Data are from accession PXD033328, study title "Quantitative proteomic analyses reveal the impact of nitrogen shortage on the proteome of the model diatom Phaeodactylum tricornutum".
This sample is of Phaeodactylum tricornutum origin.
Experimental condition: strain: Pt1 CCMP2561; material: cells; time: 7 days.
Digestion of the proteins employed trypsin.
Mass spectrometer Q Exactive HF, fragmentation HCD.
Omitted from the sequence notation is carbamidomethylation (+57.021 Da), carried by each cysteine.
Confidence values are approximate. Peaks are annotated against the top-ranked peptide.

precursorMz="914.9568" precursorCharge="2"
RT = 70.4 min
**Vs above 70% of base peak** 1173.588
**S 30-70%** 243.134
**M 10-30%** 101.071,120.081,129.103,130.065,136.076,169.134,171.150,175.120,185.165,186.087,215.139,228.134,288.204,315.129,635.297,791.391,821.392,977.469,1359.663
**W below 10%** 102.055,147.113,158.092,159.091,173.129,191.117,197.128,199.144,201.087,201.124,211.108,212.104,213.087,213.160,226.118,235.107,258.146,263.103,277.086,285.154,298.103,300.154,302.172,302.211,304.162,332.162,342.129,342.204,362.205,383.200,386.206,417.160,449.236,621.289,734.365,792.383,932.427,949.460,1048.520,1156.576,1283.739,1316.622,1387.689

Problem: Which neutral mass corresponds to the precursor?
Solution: Evaluating 2 × (m/z − 1.00728) gives 1827.899 Da.

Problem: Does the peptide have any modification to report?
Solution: No modification to report.

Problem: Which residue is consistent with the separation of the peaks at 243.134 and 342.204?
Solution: The residue matching the gap of 99.070 is valine (V), residue mass 99.068.

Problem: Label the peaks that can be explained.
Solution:
ion	m/z
immonium Q	101.07
immonium E	102.06
y1-NH3	158.09
immonium W	159.09
int. PV-CO	169.13
int. LS-CO	173.13
y1	175.12
int. QG	186.09
int. PV	197.13
int. LS	201.12
a2	215.14
int. VQ	228.13
b2	243.13
int. GLS	258.15
int. VQG	285.15
int. LST	302.17
y2	304.16
int. QGE	315.13
b3	342.20
y5	621.29
y6	734.37
y7	791.39
y8	977.47
y10-NH3	1156.58
y10	1173.59
y12	1359.66

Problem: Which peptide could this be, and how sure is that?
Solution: LEVQGEPVWGLSTEER, 0.99

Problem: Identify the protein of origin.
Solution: Uncharacterized protein (PTTT1_LOCUS12233, A0A8J9T1R2), residues 97 to 112.

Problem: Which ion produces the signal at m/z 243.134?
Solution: Ion: b2. m/z: 243.134. Corresponds to the first 2 residues (LE), charge 1+.